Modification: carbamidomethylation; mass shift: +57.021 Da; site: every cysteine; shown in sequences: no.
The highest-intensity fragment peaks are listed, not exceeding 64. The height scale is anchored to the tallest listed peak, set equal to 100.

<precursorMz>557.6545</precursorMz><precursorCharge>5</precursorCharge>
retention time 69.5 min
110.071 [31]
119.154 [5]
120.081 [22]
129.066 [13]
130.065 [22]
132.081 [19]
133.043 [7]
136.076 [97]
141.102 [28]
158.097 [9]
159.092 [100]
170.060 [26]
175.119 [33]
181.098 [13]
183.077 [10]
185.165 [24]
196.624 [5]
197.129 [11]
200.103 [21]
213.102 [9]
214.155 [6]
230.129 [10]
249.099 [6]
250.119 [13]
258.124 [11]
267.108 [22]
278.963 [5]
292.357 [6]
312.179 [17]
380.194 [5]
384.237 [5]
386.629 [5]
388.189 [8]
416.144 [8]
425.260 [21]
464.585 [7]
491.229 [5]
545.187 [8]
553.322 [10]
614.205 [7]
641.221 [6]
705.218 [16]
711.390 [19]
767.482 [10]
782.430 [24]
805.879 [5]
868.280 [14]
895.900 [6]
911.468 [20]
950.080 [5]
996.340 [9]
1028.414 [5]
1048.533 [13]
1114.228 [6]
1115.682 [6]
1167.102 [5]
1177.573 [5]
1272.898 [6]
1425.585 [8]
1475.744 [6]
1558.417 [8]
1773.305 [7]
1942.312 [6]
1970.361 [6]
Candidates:
  MM[+15.9949]HECYQIWAQLEHEAGTQLHR (confidence 50%)
  M[+15.9949]MHECYQIWAQLEHEAGTQLHR (confidence 50%)
Localization is not certain.
Protein: Peroxisomal sarcosine oxidase (PIPOX, Q9P0Z9)
Residues: 67-88
Annotated peaks (first sequence):
110.071 [31] imm(H)
119.154 [5] none
120.081 [22] none
129.066 [13] AG internal
130.065 [22] none
132.081 [19] none
133.043 [7] imm(C(cam))
136.076 [97] imm(Y)
141.102 [28] none
158.097 [9] none
159.092 [100] imm(W)
170.060 [26] none
175.119 [33] y(1)
181.098 [13] none
183.077 [10] none
185.165 [24] none
196.624 [5] none
197.129 [11] none
200.103 [21] AQ internal
213.102 [9] none
214.155 [6] none
230.129 [10] WA-CO internal
249.099 [6] HE-H2O internal
250.119 [13] none
258.124 [11] WA internal
267.108 [22] HE internal
278.963 [5] none
292.357 [6] none
312.179 [17] y(2)
380.194 [5] LEH internal
384.237 [5] none
386.629 [5] none
388.189 [8] none
416.144 [8] b(3)
425.260 [21] y(3)
464.585 [7] none
491.229 [5] none
545.187 [8] b(4)
553.322 [10] y(4)
614.205 [7] none
641.221 [6] b(5)-CH4SO
705.218 [16] b(5)
711.390 [19] y(6)
767.482 [10] none
782.430 [24] y(7)
805.879 [5] none
868.280 [14] b(6)
895.900 [6] none
911.468 [20] y(8)
950.080 [5] none
996.340 [9] b(7)
1028.414 [5] none
1048.533 [13] y(9)
1114.228 [6] none
1115.682 [6] none
1167.102 [5] none
1177.573 [5] y(10)
1272.898 [6] none
1425.585 [8] none
1475.744 [6] none
1558.417 [8] none
1773.305 [7] none
1942.312 [6] none
1970.361 [6] none

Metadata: The sample originates from Homo sapiens. Recorded for this sample: clinical group: histologically normal; time: adult; material: liver; extract: basic reversed-phase peptide fractionation; method: basic reversed-phase fractionation, LTQ Orbitrap Elite; fraction: 15. Enzymatic digestion was performed using trypsin. Fragmented by HCD.